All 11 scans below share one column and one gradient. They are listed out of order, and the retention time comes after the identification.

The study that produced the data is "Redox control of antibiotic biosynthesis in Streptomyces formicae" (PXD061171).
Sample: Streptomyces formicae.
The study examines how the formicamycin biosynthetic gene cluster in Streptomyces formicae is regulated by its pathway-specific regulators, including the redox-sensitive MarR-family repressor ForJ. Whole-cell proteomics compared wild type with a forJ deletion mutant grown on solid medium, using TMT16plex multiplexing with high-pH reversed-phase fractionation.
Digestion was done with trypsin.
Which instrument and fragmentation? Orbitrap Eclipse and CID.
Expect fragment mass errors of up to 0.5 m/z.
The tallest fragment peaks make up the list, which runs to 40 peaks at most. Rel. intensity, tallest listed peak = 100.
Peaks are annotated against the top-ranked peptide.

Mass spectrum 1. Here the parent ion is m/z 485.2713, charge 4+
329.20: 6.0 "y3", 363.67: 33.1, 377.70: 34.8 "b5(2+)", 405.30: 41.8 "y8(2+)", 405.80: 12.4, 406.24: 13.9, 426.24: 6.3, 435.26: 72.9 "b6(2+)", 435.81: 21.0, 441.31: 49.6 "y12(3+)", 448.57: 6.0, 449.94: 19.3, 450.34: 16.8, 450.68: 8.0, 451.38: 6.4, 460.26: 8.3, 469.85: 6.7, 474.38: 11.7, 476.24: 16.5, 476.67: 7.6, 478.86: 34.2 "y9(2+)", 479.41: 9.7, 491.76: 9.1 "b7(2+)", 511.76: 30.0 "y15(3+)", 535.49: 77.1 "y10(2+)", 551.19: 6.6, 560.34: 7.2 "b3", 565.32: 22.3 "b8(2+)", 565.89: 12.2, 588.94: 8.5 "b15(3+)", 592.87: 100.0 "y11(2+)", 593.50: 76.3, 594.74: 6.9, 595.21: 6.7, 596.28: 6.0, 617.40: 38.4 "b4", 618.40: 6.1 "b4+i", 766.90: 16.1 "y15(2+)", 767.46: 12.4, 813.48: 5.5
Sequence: [TMTpro]-TPGGHDLFPVAGRPGR
Probability: 99%
Not ruled out: none
RT (min): 57.1

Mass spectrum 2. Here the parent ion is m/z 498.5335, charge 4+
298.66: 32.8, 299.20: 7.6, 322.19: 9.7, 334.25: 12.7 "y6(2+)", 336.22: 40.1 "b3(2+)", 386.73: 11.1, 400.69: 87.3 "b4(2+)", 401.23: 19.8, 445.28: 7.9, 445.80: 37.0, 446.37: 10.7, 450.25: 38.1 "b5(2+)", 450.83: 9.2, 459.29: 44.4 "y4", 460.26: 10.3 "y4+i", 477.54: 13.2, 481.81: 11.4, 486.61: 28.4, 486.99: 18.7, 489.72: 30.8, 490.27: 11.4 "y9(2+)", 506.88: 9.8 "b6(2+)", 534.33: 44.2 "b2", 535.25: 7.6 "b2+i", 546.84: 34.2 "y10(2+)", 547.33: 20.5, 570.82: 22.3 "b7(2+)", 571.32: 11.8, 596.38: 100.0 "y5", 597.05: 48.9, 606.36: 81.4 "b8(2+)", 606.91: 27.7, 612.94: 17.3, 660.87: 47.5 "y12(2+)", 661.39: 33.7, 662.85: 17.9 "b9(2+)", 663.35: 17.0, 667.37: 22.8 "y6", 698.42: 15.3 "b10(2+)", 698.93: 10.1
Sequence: [TMTpro]-TQHEVLQALAHGLNR
Probability: 99%
Not ruled out: none
RT (min): 68.9

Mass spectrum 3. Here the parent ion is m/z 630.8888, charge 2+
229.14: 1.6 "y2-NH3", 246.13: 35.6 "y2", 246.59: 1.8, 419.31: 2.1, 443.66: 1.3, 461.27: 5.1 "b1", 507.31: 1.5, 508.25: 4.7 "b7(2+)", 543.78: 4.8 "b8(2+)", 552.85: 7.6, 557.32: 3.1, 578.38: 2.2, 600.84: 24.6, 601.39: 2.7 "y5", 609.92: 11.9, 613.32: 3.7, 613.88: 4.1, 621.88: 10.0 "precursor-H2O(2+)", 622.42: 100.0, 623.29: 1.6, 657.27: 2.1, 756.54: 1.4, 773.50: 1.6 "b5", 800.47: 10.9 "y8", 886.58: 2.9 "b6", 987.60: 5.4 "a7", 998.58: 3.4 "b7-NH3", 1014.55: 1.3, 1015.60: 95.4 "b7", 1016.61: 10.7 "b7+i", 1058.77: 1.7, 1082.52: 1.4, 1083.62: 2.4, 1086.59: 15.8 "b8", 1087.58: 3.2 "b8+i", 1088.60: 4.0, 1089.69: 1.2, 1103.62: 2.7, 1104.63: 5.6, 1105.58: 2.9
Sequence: [TMTpro]-RGAAIIEAR
Probability: 98%
Not ruled out: none
RT (min): 44.8

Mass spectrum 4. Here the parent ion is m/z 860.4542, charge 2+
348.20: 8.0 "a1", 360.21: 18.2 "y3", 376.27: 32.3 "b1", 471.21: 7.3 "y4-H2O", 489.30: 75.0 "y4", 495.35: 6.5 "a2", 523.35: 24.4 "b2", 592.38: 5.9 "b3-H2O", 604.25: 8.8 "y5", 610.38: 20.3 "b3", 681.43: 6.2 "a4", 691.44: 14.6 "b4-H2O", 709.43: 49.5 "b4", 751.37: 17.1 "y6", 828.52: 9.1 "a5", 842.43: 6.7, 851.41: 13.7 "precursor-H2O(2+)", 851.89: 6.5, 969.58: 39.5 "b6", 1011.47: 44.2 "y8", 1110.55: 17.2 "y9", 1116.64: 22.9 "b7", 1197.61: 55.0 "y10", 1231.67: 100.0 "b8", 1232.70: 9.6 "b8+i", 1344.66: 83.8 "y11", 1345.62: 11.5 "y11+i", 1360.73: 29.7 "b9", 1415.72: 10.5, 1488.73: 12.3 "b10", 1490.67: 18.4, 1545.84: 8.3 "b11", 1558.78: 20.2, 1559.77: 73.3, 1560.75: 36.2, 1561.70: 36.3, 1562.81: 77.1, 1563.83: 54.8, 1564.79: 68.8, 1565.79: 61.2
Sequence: [TMTpro]-AFSVFLFDEQGR
Probability: 99%
Not ruled out: none
RT (min): 96.9

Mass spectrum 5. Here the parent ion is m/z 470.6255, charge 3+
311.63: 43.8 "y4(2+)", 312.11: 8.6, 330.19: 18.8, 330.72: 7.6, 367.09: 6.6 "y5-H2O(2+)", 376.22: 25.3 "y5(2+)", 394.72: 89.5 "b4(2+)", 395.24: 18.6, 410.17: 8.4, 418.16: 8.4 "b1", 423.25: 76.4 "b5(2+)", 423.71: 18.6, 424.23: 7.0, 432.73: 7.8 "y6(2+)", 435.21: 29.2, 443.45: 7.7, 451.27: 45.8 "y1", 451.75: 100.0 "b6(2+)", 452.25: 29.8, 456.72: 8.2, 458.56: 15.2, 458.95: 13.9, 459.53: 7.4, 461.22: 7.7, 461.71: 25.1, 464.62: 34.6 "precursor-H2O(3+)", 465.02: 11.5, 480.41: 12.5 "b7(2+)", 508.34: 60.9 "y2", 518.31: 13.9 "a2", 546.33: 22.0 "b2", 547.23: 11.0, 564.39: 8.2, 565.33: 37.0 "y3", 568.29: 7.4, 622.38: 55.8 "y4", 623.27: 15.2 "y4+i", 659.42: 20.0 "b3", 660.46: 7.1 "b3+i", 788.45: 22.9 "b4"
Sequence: [TMTpro]-LQLEGGGK[TMTpro]
Probability: 99%
Not ruled out: none
RT (min): 61.5

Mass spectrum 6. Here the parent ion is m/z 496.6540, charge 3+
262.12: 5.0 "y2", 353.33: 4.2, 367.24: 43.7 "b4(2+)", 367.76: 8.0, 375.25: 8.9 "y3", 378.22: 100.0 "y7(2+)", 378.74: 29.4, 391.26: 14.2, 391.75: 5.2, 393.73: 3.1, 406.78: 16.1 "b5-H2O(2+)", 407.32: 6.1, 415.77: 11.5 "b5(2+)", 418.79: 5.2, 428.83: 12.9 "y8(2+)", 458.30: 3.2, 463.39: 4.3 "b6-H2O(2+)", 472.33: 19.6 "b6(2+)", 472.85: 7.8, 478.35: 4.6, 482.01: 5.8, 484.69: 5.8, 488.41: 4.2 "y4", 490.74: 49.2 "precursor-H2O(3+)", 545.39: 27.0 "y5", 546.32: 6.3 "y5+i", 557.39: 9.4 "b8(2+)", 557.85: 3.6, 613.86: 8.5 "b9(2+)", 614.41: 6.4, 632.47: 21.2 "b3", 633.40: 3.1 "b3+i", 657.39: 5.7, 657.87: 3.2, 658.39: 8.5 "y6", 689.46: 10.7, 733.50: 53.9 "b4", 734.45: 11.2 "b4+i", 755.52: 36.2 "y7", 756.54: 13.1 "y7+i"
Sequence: [TMTpro]-LTLTPLGLISR
Probability: 99%
Not ruled out: none
RT (min): 97.9

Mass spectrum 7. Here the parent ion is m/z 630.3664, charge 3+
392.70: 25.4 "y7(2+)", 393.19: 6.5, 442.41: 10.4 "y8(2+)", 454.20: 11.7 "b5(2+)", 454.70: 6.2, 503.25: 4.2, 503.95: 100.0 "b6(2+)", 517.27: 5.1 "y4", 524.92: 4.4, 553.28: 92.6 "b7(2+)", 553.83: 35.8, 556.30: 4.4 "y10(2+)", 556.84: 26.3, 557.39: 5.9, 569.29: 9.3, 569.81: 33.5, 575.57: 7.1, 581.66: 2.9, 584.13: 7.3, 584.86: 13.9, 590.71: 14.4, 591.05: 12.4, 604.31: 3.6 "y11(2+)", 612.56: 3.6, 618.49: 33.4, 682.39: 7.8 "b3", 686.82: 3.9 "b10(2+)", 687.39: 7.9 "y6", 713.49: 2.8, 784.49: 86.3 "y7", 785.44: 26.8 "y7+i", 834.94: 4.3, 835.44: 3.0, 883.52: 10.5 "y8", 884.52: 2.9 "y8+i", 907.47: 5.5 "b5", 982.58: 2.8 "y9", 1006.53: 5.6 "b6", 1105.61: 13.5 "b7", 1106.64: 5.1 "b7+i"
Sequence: [TMTpro]-VYDPQVVPGLLQTR
Probability: 99%
Not ruled out: none
RT (min): 82.7

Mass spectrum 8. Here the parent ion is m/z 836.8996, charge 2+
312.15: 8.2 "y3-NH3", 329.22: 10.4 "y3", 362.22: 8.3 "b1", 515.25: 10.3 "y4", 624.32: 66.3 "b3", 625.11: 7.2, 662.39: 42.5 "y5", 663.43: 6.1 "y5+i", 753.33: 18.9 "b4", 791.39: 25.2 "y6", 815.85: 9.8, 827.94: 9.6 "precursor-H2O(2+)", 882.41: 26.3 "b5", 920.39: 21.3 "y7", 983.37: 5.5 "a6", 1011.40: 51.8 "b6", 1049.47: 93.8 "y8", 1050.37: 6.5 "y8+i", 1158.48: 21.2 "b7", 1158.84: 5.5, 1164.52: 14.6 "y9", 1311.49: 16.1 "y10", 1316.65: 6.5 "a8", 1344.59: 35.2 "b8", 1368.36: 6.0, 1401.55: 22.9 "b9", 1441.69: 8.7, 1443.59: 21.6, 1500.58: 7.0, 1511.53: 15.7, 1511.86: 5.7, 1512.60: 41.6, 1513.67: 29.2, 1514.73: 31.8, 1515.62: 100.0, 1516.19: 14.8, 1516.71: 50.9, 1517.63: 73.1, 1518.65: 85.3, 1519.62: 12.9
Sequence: [TMTpro]-GFDEEEFWGPR
Probability: 99%
Not ruled out: none
RT (min): 77.8

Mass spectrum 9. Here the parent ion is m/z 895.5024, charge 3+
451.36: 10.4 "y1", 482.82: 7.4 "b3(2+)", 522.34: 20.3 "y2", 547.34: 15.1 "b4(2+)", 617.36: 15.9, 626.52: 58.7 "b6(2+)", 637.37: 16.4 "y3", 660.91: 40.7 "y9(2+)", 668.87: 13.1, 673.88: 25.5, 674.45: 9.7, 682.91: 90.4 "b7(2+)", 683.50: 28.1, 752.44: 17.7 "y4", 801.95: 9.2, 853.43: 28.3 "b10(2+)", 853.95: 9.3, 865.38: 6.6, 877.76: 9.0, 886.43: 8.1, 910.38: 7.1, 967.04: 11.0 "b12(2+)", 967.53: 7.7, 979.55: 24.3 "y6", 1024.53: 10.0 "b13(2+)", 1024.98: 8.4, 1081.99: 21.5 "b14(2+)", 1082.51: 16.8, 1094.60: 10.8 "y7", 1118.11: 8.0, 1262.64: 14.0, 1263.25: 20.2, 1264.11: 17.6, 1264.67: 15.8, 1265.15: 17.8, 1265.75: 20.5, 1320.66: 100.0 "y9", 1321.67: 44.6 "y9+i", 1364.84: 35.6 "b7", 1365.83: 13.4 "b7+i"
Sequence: [TMTpro]-K[TMTpro]QVEGTIPEDNLDDAK[TMTpro]
Probability: 99%
Not ruled out: none
RT (min): 61.0

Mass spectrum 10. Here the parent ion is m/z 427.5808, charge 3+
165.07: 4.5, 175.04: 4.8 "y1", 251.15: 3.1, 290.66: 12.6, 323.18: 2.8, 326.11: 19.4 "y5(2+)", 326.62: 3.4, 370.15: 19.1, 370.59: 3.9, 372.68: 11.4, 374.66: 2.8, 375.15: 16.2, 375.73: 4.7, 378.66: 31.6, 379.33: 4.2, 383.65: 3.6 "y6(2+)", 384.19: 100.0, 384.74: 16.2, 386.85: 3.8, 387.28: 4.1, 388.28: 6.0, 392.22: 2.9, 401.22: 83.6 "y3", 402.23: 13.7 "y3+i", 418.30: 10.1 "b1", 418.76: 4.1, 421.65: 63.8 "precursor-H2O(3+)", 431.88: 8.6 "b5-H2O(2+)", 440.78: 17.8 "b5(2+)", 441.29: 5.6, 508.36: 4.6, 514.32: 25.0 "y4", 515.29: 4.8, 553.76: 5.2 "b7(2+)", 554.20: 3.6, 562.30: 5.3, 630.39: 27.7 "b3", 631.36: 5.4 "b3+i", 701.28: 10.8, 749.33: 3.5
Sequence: [TMTpro]-LPDHLPER
Probability: 99%
Not ruled out: none
RT (min): 56.0

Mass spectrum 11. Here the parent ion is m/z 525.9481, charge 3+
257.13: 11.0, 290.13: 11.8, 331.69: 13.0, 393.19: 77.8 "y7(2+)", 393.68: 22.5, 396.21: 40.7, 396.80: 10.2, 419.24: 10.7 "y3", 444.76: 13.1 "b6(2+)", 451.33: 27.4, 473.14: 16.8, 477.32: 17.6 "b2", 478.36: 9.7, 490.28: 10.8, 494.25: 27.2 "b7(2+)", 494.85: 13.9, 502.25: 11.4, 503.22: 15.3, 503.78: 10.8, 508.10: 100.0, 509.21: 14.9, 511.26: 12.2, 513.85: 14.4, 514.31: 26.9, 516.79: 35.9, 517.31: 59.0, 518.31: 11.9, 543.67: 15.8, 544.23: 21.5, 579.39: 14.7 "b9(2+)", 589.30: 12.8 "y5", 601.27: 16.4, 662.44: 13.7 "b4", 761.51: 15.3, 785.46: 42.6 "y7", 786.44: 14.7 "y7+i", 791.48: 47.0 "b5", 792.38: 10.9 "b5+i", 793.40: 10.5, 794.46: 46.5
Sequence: [TMTpro]-ATGQEPVAVDER
Probability: 98%
Not ruled out: none
RT (min): 45.6